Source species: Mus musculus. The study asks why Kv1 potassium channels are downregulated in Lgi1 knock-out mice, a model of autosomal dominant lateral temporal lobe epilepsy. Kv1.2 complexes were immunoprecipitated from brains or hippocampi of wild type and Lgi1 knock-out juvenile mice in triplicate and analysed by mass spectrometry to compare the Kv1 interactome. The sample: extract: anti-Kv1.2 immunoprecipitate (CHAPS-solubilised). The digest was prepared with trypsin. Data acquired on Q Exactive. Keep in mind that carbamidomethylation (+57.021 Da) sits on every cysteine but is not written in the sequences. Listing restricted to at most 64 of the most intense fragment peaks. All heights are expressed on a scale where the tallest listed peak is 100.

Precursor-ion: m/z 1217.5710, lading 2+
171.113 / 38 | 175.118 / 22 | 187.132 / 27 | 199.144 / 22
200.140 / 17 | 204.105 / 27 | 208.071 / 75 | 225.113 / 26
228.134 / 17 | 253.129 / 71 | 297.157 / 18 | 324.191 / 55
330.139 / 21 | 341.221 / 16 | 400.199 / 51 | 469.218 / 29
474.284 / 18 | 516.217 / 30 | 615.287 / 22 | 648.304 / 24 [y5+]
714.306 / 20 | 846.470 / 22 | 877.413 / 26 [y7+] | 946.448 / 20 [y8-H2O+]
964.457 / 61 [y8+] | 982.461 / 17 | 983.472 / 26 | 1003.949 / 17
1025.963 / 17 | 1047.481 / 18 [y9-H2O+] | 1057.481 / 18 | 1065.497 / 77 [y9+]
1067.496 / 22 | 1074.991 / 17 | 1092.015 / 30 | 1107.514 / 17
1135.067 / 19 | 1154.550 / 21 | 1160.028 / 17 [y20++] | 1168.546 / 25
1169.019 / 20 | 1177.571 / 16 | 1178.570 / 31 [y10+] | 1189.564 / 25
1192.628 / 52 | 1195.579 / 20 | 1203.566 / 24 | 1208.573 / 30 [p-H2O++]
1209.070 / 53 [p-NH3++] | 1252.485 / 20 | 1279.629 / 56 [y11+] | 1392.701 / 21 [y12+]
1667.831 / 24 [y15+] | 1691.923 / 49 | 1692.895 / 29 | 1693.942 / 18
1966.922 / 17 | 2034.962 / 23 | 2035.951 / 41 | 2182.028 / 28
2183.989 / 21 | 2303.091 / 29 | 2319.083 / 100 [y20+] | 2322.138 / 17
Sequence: DCTYNLSSTLTLTSTQYNSHK
Certainty: highly likely
Other contenders: none in contention
Precursor error: +6.4 ppm; Explained intensity: 29%; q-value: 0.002; Measured neutral mass: 2433.127 Da; Peptide ends: one end was not made by the enzyme